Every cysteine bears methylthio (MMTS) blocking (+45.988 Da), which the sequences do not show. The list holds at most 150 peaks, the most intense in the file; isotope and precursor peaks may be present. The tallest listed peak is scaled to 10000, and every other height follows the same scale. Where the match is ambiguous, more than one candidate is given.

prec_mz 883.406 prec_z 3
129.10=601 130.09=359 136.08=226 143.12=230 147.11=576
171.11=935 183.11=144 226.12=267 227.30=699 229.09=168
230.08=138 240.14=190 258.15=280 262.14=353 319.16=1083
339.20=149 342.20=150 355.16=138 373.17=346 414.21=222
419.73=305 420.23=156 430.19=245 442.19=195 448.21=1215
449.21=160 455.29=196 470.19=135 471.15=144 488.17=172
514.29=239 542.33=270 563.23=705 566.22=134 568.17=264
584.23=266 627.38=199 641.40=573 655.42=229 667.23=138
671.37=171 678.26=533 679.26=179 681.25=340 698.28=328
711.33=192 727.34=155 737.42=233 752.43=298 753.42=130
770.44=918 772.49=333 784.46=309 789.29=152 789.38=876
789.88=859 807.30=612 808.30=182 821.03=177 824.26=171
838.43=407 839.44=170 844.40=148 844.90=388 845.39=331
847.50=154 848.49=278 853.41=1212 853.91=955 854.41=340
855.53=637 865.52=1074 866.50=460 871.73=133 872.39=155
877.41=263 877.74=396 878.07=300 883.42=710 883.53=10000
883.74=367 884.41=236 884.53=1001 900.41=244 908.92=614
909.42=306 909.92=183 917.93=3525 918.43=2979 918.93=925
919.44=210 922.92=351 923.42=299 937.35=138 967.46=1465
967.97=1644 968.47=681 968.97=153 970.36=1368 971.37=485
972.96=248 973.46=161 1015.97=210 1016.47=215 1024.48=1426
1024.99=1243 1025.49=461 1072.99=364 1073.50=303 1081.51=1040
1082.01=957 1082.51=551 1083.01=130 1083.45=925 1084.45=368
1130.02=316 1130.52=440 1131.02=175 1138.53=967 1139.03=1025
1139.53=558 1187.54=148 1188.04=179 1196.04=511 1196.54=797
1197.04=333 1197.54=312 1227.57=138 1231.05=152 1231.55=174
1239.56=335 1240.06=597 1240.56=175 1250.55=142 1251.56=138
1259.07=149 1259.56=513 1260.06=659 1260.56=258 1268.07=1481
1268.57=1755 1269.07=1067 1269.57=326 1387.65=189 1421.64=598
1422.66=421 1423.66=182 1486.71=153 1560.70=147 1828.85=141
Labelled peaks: y1 +K at 147.11, y2 +D at 262.14, y3 +G at 319.16, y4 +E at 448.21, y5 +D at 563.23, y6 +D at 678.26, y7 +E at 807.30, y8 +Y at 970.36, y9 +I at 1083.45, y12 +PQI at 1421.64, y12^2 at 711.33, y13^2 +R at 789.38, y14^2 +Q at 853.41, y15^2 +E at 917.93, y16^2 +V at 967.46, y17^2 +N at 1024.48, y18^2 +N at 1081.51, y19^2 +N at 1138.53, y20^2 +D at 1196.04, y21^2 +S at 1239.56, y22^2 +G at 1268.07, b2 +IG at 171.11, b3 +S at 258.15, b4 +D at 373.17, b11 at 1227.57, y1-H2O at 129.10, y1-NH3 at 130.09, y4-H2O at 430.19, y7-H2O at 789.29, y14-H2O^2 at 844.40, y14-NH3^2 at 844.90, y15-H2O^2 at 908.92, y17-NH3^2 at 1015.97, y18-NH3^2 at 1072.99, y19-NH3^2 at 1130.02, y21-NH3^2 at 1231.05, y22-H2O^2 at 1259.07, y22-NH3^2 at 1259.56, b3-H2O at 240.14, b4-H2O at 355.16, b5-NH3 at 470.19, b6-NH3 at 584.23, b7-NH3 at 698.28, a2 at 143.12, prec-H2O^3 at 877.41, internal-PQ at 226.12, internal-NN at 229.09, internal-DN at 230.08, internal-PQI at 339.20, internal-EQR at 414.21, Imm-Y at 136.08, y4+i at 449.21, y6+i at 679.26, y13^2+i at 789.88, y7+i at 808.30, y14-NH3^2+i at 845.39, y14^2+i at 853.91, y14^2+2i at 854.41, prec-H2O^3+i at 877.74, prec-H2O^3+2i at 878.07, y15-H2O^2+i at 909.42, y15-H2O^2+2i at 909.92, y15^2+i at 918.43, y15^2+2i at 918.93, y15^2+3i at 919.44, y16^2+i at 967.97, y16^2+2i at 968.47, y16^2+3i at 968.97, y8+i at 971.37, y17-NH3^2+i at 1016.47, y17^2+i at 1024.99, y17^2+2i at 1025.49, y18-NH3^2+i at 1073.50, y18^2+i at 1082.01, y18^2+2i at 1082.51, y18^2+3i at 1083.01, y9+i at 1084.45, y19-NH3^2+i at 1130.52, y19-NH3^2+2i at 1131.02, y19^2+i at 1139.03, y19^2+2i at 1139.53, y20^2+i at 1196.54, y20^2+2i at 1197.04, y20^2+3i at 1197.54, y21-NH3^2+i at 1231.55, y21^2+i at 1240.06, y21^2+2i at 1240.56, y22-NH3^2+i at 1260.06, y22-NH3^2+2i at 1260.56, y22^2+i at 1268.57, y22^2+2i at 1269.07, y22^2+3i at 1269.57, y12+i at 1422.66, y12+2i at 1423.66
Top hit: IGSDNNNVEQRPQIIYEDDEGDK [0.99]
Formula: C109H170N32O45; Calculated mass: 2647.1998 Da; Share of listed intensity explained: 68%; Cleavages seen: 20 of 22; Protein's organism: Arabidopsis thaliana

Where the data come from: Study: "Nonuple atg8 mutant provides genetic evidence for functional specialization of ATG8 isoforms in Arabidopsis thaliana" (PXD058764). This sample is of Arabidopsis thaliana origin. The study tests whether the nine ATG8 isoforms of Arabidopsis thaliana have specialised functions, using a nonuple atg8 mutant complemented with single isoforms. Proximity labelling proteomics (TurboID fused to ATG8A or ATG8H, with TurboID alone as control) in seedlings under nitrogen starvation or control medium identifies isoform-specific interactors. Sample details: strain: Col-0; material: seedlings, 7-day-old; extract: streptavidin pull-down of biotinylated proteins, on-bead trypsin digest. The enzyme used for digestion was trypsin. Mass spectrometer Orbitrap Exploris 480, fragmentation HCD.